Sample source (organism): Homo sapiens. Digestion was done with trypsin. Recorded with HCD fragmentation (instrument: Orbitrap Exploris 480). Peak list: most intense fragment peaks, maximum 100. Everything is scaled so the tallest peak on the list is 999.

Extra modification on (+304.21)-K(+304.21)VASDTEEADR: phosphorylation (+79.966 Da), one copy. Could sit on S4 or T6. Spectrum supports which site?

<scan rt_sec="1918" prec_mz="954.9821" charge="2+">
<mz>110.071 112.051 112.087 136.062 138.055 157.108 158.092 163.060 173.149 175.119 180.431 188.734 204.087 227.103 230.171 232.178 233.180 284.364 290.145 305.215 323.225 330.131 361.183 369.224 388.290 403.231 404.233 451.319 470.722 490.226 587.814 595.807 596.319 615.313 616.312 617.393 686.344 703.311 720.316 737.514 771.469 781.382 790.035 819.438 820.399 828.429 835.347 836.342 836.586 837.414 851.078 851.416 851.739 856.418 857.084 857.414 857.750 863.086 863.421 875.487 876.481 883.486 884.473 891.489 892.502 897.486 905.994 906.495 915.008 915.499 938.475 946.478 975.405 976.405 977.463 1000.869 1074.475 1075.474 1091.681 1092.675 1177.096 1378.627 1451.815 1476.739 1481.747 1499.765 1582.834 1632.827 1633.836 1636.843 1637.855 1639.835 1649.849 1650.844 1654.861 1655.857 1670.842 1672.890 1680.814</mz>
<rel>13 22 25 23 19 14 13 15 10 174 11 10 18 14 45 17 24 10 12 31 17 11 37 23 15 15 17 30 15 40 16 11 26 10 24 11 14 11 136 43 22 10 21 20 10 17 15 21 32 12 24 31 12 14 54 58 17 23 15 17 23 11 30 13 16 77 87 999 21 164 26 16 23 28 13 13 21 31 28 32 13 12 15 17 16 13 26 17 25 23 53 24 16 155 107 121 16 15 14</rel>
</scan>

The position is S4, as in (+304.21)-K(+304.21)VAS(+79.97)DTEEADR. ion(s): y6 at 720.316 and y7 at 835.347 | fits: S4 | does not fit: T6.

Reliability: 99%
Explained peaks:
y1: 175.12
y6: 720.32
prec-H3PO4^2: 905.99
b1: 737.51
y4: 490.23
y3: 361.18
b2: 836.59
b5-H3PO4 M+1: 1092.68
tag ion: 305.22
b5-H3PO4: 1091.68
y9-H3PO4 M+1: 976.41
imm(R-NH3): 112.09
y9-H3PO4: 975.41
y10-H3PO4: 1074.48
prec-NH3^2: 946.48
y7: 835.35
y1-H2O: 157.11
y1-NH3: 158.09
y2: 290.15